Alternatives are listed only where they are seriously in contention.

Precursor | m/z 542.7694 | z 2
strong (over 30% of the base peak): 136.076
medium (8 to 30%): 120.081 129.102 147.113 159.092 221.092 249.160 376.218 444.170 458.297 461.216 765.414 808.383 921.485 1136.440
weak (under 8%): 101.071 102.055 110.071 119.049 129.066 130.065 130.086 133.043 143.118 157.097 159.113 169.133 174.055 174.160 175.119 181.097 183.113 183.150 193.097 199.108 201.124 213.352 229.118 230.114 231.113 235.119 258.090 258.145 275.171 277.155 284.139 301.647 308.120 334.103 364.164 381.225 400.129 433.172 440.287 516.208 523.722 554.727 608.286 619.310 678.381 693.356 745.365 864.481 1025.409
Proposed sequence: YLDW[Dioxidation]VTQK, 0.75
Observed mass: 1083.524 Da
Fragment assignments:
- y1 +K, 147.113
- y2 +Q, 275.171
- y3 +T, 376.218
- y5 +W[Dioxidation]V, 693.356
- y6 +D, 808.383
- b2 +YL, 277.155
- y1-H2O, 129.102
- y1-NH3, 130.086
- y2-NH3, 258.145
- a2, 249.160
- internal VT-H2O, 183.113
- internal VT, 201.124
- internal LD, 229.118
- internal TQ, 230.114
- internal DW[Dioxidation], 334.103
- internal DW[Dioxidation]V, 433.172
- imm. Q, 101.071
- imm. Y, 136.076
- imm. W, 159.092

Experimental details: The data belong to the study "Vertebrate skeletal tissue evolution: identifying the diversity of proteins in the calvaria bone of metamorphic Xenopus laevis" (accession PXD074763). Derived from Xenopus laevis. The proteins underwent trypsin digestion. Spectra were acquired on Q Exactive HF-X. Peaks come from MaxQuant's processed lists, in which most multiply charged fragments are given as 1+.